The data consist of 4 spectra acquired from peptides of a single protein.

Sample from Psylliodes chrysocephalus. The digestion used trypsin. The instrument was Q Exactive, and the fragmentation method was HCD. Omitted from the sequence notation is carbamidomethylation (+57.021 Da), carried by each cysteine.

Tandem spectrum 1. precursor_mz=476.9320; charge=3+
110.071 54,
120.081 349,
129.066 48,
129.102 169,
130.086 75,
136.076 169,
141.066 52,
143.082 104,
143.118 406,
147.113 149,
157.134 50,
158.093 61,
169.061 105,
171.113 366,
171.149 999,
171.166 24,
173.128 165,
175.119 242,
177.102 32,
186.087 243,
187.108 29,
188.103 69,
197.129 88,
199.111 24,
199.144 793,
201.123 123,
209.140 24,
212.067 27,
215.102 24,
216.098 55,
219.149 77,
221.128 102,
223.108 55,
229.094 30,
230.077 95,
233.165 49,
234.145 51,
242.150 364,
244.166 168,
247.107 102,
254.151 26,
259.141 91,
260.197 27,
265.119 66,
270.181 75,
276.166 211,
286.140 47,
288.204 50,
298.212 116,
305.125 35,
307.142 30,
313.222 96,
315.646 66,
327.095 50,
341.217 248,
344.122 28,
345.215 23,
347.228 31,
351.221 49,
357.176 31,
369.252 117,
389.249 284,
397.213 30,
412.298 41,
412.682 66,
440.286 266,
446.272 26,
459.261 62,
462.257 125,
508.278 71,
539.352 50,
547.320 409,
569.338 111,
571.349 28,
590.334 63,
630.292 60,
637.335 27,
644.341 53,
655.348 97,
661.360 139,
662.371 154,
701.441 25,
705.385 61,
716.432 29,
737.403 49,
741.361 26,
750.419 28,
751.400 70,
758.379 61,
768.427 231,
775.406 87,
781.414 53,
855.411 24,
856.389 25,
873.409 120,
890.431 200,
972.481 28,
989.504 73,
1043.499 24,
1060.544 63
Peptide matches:
1. VVVAAVDNNASLTR, 99%
Explained peaks: a2 171.149; b2 199.144; y5 547.320; internal-VA-CO 143.118; internal-VA 171.113; internal-VAA 242.150; y3 389.249; b5 440.286; internal-VVAA 341.217; internal-NA 186.087; y1 175.119; b8 768.427; y2 276.166; y8 890.431; internal-SL-CO 173.128; y6 661.360; internal-SL 201.123; y8-NH3 873.409; b4 369.252; b3 298.212; internal-AA 143.082; internal-DN 230.077; y2-NH3 259.141; y7 775.406; internal-VVA 270.181; y9 989.504; b8-NH3 751.400; y10 1060.544; y4-NH3 459.261; y7-NH3 758.379; y1-NH3 158.093; y6-NH3 644.341; b6 539.352; internal-AVD 286.140; internal-AAVD 357.176; internal-NN 229.094; internal-VD-CO 187.108; b8-H2O 750.419; internal-DNN 344.122; y9-NH3 972.481; y10-NH3 1043.499; internal-VD 215.102

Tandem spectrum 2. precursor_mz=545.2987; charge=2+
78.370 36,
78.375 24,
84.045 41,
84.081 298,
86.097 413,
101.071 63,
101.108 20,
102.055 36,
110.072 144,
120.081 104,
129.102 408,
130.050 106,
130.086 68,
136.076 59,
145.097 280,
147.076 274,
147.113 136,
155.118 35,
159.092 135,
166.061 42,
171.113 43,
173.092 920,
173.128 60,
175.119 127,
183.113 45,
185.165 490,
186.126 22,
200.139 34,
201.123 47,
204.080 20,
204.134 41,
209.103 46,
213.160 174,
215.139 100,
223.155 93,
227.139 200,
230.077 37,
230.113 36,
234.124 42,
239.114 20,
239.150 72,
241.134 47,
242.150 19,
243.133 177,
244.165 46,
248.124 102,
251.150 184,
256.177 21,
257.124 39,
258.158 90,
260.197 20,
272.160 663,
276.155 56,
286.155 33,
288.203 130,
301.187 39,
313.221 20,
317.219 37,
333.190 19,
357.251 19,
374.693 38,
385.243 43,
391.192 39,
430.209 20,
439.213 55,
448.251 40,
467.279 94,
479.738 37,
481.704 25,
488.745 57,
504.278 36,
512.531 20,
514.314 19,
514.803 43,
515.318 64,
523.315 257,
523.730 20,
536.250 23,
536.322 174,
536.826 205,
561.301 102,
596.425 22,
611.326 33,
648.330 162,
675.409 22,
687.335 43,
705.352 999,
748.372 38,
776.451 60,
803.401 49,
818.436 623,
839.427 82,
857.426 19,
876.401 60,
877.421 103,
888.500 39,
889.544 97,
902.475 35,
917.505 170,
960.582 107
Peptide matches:
1. TAVIGSGISER, 99%
Explained peaks: y7 705.352; b2 173.092; b3 272.160; y8 818.436; internal-VI-CO 185.165; immonium L/I 86.097; a2 145.097; internal-VI 213.160; y9 917.505; y6 648.330; y1 175.119; y5 561.301; internal-IS-CO 173.128; internal-IS 201.123; a3 244.165; internal-IS-H2O 183.113; internal-AV 171.113; y7-H2O 687.335; b4 385.243; immonium E-H2O 84.045; y3 391.192; y4 504.278; immonium E 102.055; a4 357.251

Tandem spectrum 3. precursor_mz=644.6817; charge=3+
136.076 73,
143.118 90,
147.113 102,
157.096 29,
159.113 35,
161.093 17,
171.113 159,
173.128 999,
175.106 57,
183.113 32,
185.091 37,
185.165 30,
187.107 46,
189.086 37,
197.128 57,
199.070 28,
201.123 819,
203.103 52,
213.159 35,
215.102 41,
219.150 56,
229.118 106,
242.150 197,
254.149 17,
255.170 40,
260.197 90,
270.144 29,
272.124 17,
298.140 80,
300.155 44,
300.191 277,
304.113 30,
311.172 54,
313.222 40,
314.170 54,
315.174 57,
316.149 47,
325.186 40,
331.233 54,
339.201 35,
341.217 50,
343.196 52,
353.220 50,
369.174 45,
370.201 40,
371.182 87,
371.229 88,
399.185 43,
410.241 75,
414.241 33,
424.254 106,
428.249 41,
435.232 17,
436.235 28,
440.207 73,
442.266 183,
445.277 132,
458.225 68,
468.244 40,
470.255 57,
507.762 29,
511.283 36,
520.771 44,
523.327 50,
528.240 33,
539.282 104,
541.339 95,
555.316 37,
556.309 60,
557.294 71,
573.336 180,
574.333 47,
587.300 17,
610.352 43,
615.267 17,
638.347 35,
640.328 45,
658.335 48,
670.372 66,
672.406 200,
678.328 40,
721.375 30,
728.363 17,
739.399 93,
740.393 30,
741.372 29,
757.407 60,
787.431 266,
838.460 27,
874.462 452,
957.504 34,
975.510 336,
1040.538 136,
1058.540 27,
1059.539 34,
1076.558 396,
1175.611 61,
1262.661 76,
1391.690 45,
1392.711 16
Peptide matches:
1. SLVAAVESVTTSDVQNALK, 99%
Explained peaks: a2 173.128; b2 201.123; y8 874.462; y10 1076.558; y9 975.510; b3 300.191; y7 787.431; y6 672.406; internal-VAA 242.150; b5 442.266; y5 573.336; internal-VA 171.113; y4 445.277; internal-VE 229.118; b5-H2O 424.254; y1 147.113; b6 541.339; b8-H2O 739.399; y2 260.197; internal-VA-CO 143.118; b4 371.229; internal-VES-H2O 298.140; y12 1262.661; b7 670.372; b8 757.407; y5-NH3 556.309; internal-TT-CO 175.106; y3 331.233; internal-TT 203.103; b6-H2O 523.327; internal-VAAV 341.217; b4-H2O 353.220; internal-VES 316.149; internal-SV 187.107; y13 1391.690; internal-AVE 300.155; y4-NH3 428.249; internal-DV 215.102; y3-H2O 313.222; internal-TS 189.086; internal-TT-H2O 185.091; internal-SV-CO 159.113; internal-LV 213.159; y10-NH3 1059.539; y9-H2O 957.504; b2-H2O 183.113; internal-LV-CO 185.165; internal-TSD 304.113; b9-H2O 838.460; y10-H2O 1058.540; internal-TS-CO 161.093

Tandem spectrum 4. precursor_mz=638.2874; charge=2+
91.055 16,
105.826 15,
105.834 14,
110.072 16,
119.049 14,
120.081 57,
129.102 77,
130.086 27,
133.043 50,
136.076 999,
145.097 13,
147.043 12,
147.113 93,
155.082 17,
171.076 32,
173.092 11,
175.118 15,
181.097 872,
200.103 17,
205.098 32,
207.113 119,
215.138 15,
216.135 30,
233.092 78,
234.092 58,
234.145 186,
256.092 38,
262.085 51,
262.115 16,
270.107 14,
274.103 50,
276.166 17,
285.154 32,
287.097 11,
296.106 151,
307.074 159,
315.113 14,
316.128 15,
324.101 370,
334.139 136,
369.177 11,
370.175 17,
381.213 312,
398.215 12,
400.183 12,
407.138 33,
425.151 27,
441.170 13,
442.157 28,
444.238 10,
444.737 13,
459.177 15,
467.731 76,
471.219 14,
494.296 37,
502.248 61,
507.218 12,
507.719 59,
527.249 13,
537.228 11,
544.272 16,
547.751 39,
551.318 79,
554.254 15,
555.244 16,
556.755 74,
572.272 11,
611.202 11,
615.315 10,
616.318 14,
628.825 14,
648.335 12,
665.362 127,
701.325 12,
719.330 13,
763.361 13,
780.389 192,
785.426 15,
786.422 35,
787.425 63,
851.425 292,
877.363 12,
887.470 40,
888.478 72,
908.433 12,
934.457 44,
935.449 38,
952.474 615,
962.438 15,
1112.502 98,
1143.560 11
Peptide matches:
1. YCTADNGIFSK, 99%
Explained peaks: immonium Y 136.076; y9 952.474; b2 324.101; y3 381.213; y8 851.425; y7 780.389; y2 234.145; a2 296.106; y6 665.362; y10 1112.502; y1 147.113; y5 551.318; y1-H2O 129.102; y9-H2O^2+ 467.731; y10^2+ 556.755; internal-CT-CO 234.092; immonium F 120.081; internal-CT 262.085; immonium C(cam) 133.043; y9-H2O 934.457; y10-H2O^2+ 547.751; y9-NH3 935.449; y4 494.296; b3-H2O 407.138; internal-NGI 285.154; y2-H2O 216.135; b3 425.151; y1-NH3 130.086; y5^2+ 276.166; internal-TA-H2O 155.082; y7-NH3 763.361; internal-TA-CO 145.097; y6-NH3 648.335; internal-DNGI 400.183; internal-DNG 287.097; internal-TA 173.092

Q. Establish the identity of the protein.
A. Cytochrome b-c1 complex subunit 2, mitochondrial (PSYICH_LOCUS1411, A0A9P0G6Y1).

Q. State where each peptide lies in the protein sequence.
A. VVVAAVDNNASLTR (43-56), TAVIGSGISER (213-223), YCTADNGIFSK (295-305), SLVAAVESVTTSDVQNALK (400-418).

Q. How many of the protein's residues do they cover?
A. Out of 442 residues, 55; that is 12%.